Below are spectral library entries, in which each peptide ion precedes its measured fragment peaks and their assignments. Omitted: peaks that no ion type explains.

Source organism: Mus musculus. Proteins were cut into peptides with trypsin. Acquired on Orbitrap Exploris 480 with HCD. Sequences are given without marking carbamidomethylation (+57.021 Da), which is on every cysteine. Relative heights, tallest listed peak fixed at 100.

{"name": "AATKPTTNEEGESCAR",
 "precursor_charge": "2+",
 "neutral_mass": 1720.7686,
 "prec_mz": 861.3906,
 "peakList": [[129.1143,2,"imm R"],[143.0814,4,"b(2)"],[199.1079,3,"internal-PT"],[212.1386,11,"internal-TK-H2O"],[226.1552,1,"internal-KP"],[230.1496,30,"internal-TK"],[244.1295,6,"b(3)"],[283.1781,2,"internal-ATK-H2O"],[301.1858,3,"internal-ATK"],[354.2164,8,"b(4)-H2O"],[469.2797,2,"b(5)"],[493.2187,6,"y(4)"],[675.7832,10,"y(12)++"],[679.2843,8,"y(6)"],[730.8194,2,"y(13)-H2O++"],[731.3117,3,"y(13)-NH3++"],[739.8301,10,"y(13)++"],[808.3285,6,"y(7)"],[825.8745,2,"y(15)++"],[852.3860,3,"precursor-H2O++"],[852.8888,5,"precursor-H2O++ iso1"],[937.3693,2,"y(8)"],[1051.4100,5,"y(9)"],[1152.4600,7,"y(10)"],[1332.5531,6,"y(12)-H2O"],[1333.5354,7,"y(12)-NH3"],[1350.5588,100,"y(12)"]]}
Probability correct: 99%

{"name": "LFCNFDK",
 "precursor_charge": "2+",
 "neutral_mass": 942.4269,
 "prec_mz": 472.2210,
 "peakList": [[120.0806,68,"imm F"],[129.1021,100,"y(1)-H2O"],[130.0861,74,"y(1)-NH3"],[147.1125,99,"y(1)"],[233.1643,21,"a(2)"],[409.2105,10,"y(3)"],[523.2520,11,"y(4)"],[683.2763,23,"y(5)"],[830.3494,12,"y(6)"]]}
Probability correct: 98%

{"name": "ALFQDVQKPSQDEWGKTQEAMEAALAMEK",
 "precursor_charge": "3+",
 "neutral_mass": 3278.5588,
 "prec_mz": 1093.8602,
 "peakList": [[120.0805,100,"imm F"],[129.1019,89,"y(1)-H2O"],[130.0860,21,"y(1)-NH3"],[147.1125,36,"y(1)"],[157.1332,54,"a(2)"],[159.0914,31,"imm W"],[185.1280,49,"b(2)"],[186.1230,23,"internal-GK"],[228.1337,11,"internal-VQ"],[244.0915,14,"internal-QD"],[257.1605,16,"internal-QK"],[258.1432,28,"y(2)-H2O"],[276.1328,33,"internal-FQ"],[332.1957,25,"b(3)"],[343.1610,22,"internal-QDV"],[391.1607,56,"internal-FQD"],[407.1956,56,"y(3)"],[428.1736,12,"internal-PSQD"],[460.2531,10,"b(4)"],[478.2321,66,"y(4)"],[490.2292,11,"internal-FQDV"],[557.2181,12,"internal-PSQDE"],[575.2818,47,"b(5)"],[591.3149,36,"y(5)"],[646.3577,12,"a(6)"],[662.3544,29,"y(6)"],[674.3506,34,"b(6)"],[733.3904,29,"y(7)"],[743.2975,14,"internal-PSQDEW"],[802.4094,20,"b(7)"],[804.3930,12,"y(15)++"],[862.4322,23,"y(8)"],[897.4286,12,"y(16)++"],[930.4968,12,"b(8)"],[993.4696,32,"y(9)"],[1064.5110,38,"y(10)"],[1144.0531,10,"b(20)++"],[1166.5389,11,"y(21)-H2O++"],[1175.5284,61,"y(21)++"],[1193.5518,29,"y(11)"],[1239.5872,17,"y(22)++"],[1295.0948,16,"y(23)-NH3++"],[1304.5925,18,"y(12)-NH3"],[1321.6111,20,"y(12)"],[1422.6610,37,"y(13)"],[1486.7163,14,"b(13)"],[1607.7734,11,"y(15)"]]}
Probability correct: 99%

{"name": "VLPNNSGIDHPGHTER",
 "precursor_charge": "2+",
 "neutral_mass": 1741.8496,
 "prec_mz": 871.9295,
 "peakList": [[110.0710,4,"imm H"],[175.1188,16,"y(1)"],[185.1646,18,"a(2)"],[212.1025,16,"internal-PN"],[213.1594,6,"b(2)"],[304.1638,4,"y(2)"],[326.1454,13,"internal-PNN"],[405.2085,9,"y(3)"],[413.1766,7,"internal-PNNS"],[470.1972,3,"internal-PNNSG"],[542.2662,6,"y(4)"],[559.7706,3,"y(10)++"],[583.2820,5,"internal-PNNSGI"],[599.2873,8,"y(5)"],[603.2859,3,"y(11)++"],[603.7872,3,"y(11)++ iso1"],[651.8005,3,"y(12)-NH3++"],[660.3096,10,"y(12)++"],[678.3266,3,"y(6)-H2O"],[679.3187,4,"y(6)-NH3"],[696.3416,80,"y(6)"],[708.8178,4,"y(13)-NH3++"],[717.3264,11,"y(13)++"],[756.8480,15,"y(14)-H2O++"],[757.3448,33,"y(14)-NH3++"],[765.8544,100,"y(14)++"],[813.8881,3,"y(15)-NH3++"],[815.3958,4,"y(7)-H2O"],[822.3960,8,"y(15)++"],[833.3992,52,"y(7)"],[863.4269,3,"precursor-NH3++"],[948.4283,22,"y(8)"],[1118.5311,16,"y(10)"],[1205.5618,11,"y(11)"],[1319.5961,7,"y(12)"],[1433.6581,6,"y(13)"],[1530.7070,12,"y(14)"]]}
Probability correct: 99%

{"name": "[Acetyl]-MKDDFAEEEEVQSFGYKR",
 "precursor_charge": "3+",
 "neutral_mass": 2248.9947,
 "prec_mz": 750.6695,
 "peakList": [[120.0806,48,"imm F"],[136.0755,17,"imm Y"],[175.1190,56,"y(1)"],[434.7209,22,"y(7)-NH3++"],[523.2999,36,"y(4)"],[670.3710,37,"y(5)"],[757.3979,100,"y(6)"],[868.4353,28,"y(7)-NH3"],[879.3559,15,"b(7)"],[885.4570,97,"y(7)"],[984.5223,38,"y(8)"],[1113.5653,24,"y(9)"],[1242.6119,16,"y(10)"]]}
Probability correct: 99%